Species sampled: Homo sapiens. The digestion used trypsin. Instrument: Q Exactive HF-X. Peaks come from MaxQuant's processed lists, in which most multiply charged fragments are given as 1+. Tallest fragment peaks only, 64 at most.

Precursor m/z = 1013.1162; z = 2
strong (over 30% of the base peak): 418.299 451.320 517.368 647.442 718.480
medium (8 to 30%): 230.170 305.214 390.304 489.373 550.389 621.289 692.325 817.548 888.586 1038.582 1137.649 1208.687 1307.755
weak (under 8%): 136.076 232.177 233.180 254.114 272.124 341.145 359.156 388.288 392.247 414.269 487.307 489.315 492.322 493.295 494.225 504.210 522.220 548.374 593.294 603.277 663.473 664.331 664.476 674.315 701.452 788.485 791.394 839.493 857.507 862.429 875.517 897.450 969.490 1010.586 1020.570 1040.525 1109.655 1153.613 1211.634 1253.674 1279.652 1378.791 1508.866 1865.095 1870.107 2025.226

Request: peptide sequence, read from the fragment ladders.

The precursor has m/z 1013.1162 and charge 2+, which gives a neutral mass of 2024.218 Da.

With water plus a proton (19.018) as the starting point, the y ladder from the C-terminus reads:
y1 451.320: +432.302 = K(+304.21)
y2 550.389: +99.069 = V
y3 647.442: +97.053 = P
y4 718.480: +71.038 = A
y5 817.548: +99.068 = V
y6 888.586: +71.038 = A
y ion 1508.866: +620.280 = an open gap
Whole peptide (MH+) minus the last y ion: 516.36 = a gap consistent with L/I + V, after taking off the terminal +304.21

Series: b; read from: N-terminus; start: a proton (1.007):
b1 418.299: +417.292 = L/I with the terminal +304.21
b2 517.368: +99.069 = V
b4 701.452: +184.084 = a gap consistent with P + S
b5 788.485: +87.033 = S
b6 875.517: +87.032 = S
b7 1038.582: +163.065 = Y
b8 1137.649: +99.067 = V
b9 1208.687: +71.038 = A
b10 1307.755: +99.068 = V
b11 1378.791: +71.036 = A
Spacing between the final b ion and MH+ minus water: 628.42 = an open gap

From these steps alone: [TMTpro]-LV(184.084 Da)SSYVAVAPVK[TMTpro]. L stands for leucine or isoleucine, which have the same mass.

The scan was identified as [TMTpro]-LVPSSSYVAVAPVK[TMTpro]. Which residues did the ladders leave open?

184.084: PS, 184.085 by calculation
Total: 2024.217 Da calculated, 2024.218 Da from the precursor.

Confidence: 99%
Explained peaks: 451.320 y_1, 550.389 y_2, 647.442 y_3, 718.480 y_4, 817.548 y_5, 888.586 y_6, 1508.866 y_12, 418.299 b_1, 517.368 b_2, 701.452 b_4, 788.485 b_5, 875.517 b_6, 1038.582 b_7, 1137.649 b_8, 1208.687 b_9, 1307.755 b_10, 1378.791 b_11, 857.507 b_6-H2O, 1020.570 b_7-H2O, 390.304 a_1, 489.373 a_2, 1010.586 a_7, 1109.655 a_8, 2025.226 p, 254.114 int PSS-H2O, 272.124 int PSS, 359.156 int PSSS, 522.220 int PSSSY, 621.289 int PSSSYV, 136.076 Imm-Y, 305.214 intact tag